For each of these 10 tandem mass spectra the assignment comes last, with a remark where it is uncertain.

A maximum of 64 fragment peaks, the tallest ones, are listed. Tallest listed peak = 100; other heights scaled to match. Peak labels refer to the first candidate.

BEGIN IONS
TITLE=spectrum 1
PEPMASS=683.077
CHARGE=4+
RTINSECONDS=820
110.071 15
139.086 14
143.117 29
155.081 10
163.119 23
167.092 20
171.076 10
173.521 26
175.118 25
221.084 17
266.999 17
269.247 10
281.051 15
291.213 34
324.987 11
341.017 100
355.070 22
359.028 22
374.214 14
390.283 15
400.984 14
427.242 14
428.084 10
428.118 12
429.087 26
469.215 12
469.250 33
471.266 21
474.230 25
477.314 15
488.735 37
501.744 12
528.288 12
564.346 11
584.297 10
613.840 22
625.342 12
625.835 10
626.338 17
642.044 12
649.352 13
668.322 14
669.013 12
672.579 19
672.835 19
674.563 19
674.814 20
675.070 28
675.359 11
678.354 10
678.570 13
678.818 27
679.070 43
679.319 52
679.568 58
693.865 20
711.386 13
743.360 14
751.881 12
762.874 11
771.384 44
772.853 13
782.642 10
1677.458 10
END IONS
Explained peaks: nothing assigned
Candidates: no confident match

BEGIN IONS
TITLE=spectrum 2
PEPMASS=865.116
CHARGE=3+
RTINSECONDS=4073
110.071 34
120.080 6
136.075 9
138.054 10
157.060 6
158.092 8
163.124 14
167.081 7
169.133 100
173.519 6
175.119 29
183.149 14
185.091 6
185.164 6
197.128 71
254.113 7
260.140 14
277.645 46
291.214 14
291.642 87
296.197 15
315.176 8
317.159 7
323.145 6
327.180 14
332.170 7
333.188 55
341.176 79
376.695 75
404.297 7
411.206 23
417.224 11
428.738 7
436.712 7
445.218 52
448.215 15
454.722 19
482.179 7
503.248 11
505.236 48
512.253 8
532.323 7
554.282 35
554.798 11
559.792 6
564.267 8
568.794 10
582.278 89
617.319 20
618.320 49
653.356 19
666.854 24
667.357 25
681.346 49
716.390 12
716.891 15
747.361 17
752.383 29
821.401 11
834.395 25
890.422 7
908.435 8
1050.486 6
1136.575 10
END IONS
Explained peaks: y1 = 175.119, y5 = 618.320, y7 = 834.395, b8 = 1136.575, b8 2+ = 568.794, y1-NH3 = 158.092, b8-H2O 2+ = 559.792, Imm-H = 110.071, Imm-Y = 136.075
Candidates:
  [iTRAQ4plex]-YQTSQERVVDK[iTRAQ4plex]HESVEQSR, probability 0.50

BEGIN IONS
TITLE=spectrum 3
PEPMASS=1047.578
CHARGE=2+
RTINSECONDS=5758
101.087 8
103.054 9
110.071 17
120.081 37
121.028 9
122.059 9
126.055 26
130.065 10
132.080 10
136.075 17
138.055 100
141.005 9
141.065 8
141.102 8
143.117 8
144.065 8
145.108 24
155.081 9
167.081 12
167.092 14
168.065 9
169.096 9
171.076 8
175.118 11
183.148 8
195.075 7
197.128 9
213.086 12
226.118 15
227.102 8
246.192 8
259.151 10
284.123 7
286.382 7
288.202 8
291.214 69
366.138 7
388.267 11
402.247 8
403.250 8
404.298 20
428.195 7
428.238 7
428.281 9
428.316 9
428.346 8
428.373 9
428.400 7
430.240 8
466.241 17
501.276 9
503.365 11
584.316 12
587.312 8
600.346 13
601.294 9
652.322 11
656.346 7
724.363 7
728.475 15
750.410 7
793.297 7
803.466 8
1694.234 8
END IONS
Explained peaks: y1 = 291.214, y2 = 404.298, y3 = 503.365, y5 = 728.475, b3 = 466.241, b4 = 652.322, Imm-Y = 136.075, tag ion = 145.108
Candidates:
  [iTRAQ4plex]-YSAWAESVTNLPQVIK[iTRAQ4plex], probability 0.90
Calculated mass: 2093.1401 Da

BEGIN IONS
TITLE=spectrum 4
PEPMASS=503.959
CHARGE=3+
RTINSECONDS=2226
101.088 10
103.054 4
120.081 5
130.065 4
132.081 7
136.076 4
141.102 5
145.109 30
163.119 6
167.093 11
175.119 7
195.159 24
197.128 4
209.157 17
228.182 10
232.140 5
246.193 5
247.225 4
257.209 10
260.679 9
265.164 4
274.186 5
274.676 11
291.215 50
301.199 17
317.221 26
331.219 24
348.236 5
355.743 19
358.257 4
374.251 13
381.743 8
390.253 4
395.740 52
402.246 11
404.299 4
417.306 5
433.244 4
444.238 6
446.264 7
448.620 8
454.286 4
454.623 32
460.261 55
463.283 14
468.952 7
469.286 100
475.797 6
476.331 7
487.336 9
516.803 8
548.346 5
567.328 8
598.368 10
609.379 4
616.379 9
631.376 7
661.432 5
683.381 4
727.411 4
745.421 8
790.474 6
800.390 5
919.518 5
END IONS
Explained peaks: y1 = 291.215, b1 = 417.306, b1 2+ = 209.157, b3 = 661.432, b3 2+ = 331.219, b4 = 790.474, b4 2+ = 395.740, b5 = 919.518, b5 2+ = 460.261, y1-NH3 = 274.186, tag ion = 145.109
Candidates:
  [iTRAQ4plex]-K[iTRAQ4plex]IMEESNVK[iTRAQ4plex], probability 0.35

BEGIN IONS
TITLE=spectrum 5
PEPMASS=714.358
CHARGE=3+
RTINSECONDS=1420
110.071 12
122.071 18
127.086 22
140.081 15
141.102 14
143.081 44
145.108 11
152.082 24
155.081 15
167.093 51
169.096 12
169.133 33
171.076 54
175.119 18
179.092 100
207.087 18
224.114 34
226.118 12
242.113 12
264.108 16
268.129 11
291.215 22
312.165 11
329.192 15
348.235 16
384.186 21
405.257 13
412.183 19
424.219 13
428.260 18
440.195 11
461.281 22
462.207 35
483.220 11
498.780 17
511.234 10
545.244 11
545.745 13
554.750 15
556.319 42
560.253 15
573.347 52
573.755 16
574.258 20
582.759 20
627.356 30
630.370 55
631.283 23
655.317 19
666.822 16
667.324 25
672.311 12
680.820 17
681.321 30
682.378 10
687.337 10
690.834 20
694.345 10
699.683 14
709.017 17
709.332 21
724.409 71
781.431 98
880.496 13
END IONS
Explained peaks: nothing assigned
Candidates: unassigned

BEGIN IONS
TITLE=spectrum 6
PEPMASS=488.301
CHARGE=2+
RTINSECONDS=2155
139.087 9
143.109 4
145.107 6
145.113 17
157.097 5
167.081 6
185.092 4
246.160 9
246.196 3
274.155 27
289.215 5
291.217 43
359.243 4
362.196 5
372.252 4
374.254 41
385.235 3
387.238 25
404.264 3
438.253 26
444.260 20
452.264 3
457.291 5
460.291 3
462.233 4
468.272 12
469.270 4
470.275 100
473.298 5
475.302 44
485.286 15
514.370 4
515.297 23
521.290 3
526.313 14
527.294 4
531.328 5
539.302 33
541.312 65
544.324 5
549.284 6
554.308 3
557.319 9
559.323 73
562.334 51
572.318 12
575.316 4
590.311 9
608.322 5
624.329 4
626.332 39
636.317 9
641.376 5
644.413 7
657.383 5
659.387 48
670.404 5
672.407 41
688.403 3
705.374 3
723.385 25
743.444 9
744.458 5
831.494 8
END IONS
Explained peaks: nothing assigned
Candidates: no confident match

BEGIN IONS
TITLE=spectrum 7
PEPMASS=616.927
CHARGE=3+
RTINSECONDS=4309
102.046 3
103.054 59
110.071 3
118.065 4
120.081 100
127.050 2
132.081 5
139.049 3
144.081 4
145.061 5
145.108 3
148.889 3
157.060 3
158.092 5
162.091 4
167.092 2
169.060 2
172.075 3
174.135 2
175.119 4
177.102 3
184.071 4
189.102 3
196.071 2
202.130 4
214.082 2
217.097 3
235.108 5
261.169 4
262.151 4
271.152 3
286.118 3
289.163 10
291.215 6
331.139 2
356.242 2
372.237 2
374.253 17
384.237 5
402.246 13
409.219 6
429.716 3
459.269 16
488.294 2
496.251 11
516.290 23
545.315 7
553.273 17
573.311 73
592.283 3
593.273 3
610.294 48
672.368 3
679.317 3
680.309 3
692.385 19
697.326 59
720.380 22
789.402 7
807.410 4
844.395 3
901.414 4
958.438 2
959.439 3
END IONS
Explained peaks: nothing assigned
Candidates: unidentified

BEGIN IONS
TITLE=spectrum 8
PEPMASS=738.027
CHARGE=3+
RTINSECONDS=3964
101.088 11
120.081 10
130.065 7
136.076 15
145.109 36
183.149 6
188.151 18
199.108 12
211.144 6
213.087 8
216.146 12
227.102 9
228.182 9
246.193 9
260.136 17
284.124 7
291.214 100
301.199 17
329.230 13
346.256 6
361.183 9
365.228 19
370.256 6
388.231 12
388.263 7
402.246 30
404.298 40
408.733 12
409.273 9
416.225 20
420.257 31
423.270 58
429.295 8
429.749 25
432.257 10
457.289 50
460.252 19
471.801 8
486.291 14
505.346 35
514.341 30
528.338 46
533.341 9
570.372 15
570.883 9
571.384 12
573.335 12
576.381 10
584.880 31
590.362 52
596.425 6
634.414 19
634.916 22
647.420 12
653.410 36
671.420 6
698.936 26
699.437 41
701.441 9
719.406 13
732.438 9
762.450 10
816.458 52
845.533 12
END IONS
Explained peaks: nothing assigned
Candidates: no confident match

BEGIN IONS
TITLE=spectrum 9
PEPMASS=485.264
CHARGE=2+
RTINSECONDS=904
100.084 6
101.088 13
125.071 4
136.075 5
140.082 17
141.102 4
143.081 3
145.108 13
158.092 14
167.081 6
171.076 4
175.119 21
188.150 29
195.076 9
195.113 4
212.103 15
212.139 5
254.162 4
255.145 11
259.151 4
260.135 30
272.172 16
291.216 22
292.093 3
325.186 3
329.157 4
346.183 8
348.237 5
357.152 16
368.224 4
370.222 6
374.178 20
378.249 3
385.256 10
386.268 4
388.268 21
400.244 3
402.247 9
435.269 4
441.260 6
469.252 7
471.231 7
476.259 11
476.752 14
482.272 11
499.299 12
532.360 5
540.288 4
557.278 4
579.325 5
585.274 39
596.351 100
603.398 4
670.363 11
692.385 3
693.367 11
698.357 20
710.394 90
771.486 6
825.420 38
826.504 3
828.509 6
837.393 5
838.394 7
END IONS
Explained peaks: y1 = 175.119, y3 = 385.256, y4 = 499.299, y5 = 596.351, y7 = 710.394, b1 = 260.135, b3 = 374.178, b4 = 471.231, b5 = 585.274, y1-NH3 = 158.092, y4-NH3 = 482.272, y5-NH3 = 579.325, y7-NH3 = 693.367, a3 = 346.183, a5 = 557.278, prec-H2O 2+ = 476.259, prec-NH3 2+ = 476.752, internal PN = 212.103, internal NPL = 325.186, tag ion = 145.108
Candidates:
  [iTRAQ4plex]-DGGPNPLR, probability 0.25
  [iTRAQ4plex]-DGPGNPLR, probability 0.10
  [iTRAQ4plex]-DGPGNLPR, probability 0.05

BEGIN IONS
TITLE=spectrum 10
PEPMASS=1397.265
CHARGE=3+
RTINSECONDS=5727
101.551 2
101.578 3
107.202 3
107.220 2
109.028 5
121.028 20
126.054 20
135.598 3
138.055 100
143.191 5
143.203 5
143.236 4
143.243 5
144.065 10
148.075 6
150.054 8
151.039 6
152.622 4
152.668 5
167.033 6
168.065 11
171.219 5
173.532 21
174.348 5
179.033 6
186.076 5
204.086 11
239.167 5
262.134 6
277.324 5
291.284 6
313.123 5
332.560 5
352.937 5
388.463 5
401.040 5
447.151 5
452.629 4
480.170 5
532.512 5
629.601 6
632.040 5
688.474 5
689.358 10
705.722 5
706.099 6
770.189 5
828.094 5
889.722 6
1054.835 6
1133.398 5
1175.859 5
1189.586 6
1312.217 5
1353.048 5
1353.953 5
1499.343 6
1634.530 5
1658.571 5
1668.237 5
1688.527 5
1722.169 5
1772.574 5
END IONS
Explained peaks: nothing assigned
Candidates: no reliable match

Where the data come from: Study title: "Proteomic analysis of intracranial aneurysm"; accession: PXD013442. Organism(s): Homo sapiens. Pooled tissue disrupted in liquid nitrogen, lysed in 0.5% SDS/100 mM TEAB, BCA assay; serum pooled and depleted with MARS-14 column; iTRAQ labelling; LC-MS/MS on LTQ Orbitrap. Protease for the digest: trypsin. Recorded with HCD fragmentation (instrument: LTQ Orbitrap).